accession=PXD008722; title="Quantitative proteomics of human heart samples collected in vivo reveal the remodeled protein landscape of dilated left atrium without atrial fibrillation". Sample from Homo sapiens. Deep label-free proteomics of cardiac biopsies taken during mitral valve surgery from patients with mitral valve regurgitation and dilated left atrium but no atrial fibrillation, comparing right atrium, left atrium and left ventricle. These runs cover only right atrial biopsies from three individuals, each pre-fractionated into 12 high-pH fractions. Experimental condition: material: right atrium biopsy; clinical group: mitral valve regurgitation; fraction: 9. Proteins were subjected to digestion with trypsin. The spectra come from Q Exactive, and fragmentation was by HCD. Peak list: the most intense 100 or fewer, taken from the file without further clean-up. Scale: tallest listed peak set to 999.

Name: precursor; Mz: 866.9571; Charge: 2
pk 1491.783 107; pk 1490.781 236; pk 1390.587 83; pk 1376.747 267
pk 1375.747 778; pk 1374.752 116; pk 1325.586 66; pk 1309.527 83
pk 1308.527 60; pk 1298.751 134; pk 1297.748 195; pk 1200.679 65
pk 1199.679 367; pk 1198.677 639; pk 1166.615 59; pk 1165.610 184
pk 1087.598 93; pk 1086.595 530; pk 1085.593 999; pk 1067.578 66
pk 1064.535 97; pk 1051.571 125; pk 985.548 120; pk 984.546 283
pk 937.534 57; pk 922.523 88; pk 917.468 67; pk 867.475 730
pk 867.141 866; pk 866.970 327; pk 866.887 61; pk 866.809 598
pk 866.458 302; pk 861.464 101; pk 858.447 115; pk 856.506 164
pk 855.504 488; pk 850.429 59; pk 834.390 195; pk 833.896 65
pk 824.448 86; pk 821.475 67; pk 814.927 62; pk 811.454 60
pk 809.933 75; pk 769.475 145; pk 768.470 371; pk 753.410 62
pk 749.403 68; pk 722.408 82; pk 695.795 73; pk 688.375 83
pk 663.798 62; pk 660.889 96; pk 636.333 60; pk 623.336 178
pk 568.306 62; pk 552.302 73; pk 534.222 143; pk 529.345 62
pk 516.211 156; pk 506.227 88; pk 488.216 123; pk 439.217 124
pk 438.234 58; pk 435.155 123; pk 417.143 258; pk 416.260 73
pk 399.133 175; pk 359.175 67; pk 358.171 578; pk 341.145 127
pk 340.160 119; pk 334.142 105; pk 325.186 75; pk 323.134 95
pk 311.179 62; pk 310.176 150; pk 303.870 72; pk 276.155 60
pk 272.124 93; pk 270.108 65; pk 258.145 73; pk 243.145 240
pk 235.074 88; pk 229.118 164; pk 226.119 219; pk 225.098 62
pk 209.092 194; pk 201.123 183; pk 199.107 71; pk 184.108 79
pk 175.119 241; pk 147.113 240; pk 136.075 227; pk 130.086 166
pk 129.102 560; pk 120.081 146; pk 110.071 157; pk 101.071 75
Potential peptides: {"NKDPLNETVVALYQ(deam)K": "99%"}
Chemical formula: C77H125N19O26; Monoisotopic mass: 1731.9043 Da; Matched intensity: 30%; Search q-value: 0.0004; Organism: Homo sapiens; Neutral mass: 1731.900 Da
Matched peaks: 147.11 y_1; 276.16 y_2; 439.22 y_3; 552.30 y_4; 623.34 y_5; 722.41 y_6; 821.48 y_7; 922.52 y_8; 1051.57 y_9; 1165.61 y_10; 1375.75 y_12; 688.38 y_12(2+); 1490.78 y_13; 809.93 y_14(2+); 243.15 b_2; 358.17 b_3; 568.31 b_5; 129.10 y_1-H2O; 130.09 y_1-NH3; 258.15 y_2-H2O; 226.12 b_2-NH3; 340.16 b_3-H2O; 341.15 b_3-NH3; 858.45 parent-NH3(2+); 325.19 internal PLN; 136.08 imm(Y); 359.18 b_3 M+1; 1166.62 y_10 M+1; 1376.75 y_12 M+1; 1491.78 y_13 M+1